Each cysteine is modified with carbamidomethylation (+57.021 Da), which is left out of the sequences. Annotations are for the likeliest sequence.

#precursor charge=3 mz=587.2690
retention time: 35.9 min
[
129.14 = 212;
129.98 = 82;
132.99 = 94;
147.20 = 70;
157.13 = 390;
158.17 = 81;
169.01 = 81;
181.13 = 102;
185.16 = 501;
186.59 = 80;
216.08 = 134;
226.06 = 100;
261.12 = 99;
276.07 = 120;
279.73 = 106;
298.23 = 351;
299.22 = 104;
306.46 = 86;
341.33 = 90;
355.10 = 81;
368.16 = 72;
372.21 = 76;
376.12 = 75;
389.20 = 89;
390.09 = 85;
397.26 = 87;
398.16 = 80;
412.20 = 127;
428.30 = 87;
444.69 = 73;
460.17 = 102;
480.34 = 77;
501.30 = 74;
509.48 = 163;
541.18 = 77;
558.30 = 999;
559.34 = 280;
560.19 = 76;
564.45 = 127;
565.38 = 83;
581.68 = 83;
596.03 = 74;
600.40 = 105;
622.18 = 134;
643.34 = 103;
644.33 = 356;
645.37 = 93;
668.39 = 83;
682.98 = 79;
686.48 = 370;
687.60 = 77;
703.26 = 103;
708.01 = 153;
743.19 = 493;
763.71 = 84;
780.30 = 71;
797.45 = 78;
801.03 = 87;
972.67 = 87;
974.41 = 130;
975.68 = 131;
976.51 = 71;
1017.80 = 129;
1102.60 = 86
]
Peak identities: y6 = 644.33, y7++ +V = 372.21, y10++ +ERV = 564.45, y11++ +D = 622.18, y12++ +E = 686.48, b2 +CD = 276.07, b3 +L = 389.20, b7++ = 460.17, b8++ +V = 509.48, y1-H2O = 157.13, a1 = 132.99, y13++ or y7 = 743.19, y6 13C = 645.37
Proposed peptides: {"CDLEDERVVPAEDGR": "99%"}
Modified residues: only the fixed ones | Chemical formula: C70H114N22O29S | Monoisotopic mass: 1758.7843 Da | Backbone bonds with an ion: 7 of 14 | Protein: Ras-related protein Rab-3D (RAB3D, O95716) | Protein positions: 137-151 | Organism: Homo sapiens

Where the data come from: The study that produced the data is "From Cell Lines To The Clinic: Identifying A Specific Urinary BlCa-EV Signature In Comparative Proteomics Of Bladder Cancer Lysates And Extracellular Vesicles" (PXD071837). The sample was prepared from Homo sapiens. The sample was digested using trypsin. MS/MS on Orbitrap Eclipse, fragmentation by HCD. The fragment scans are low resolution (about ±0.5 m/z).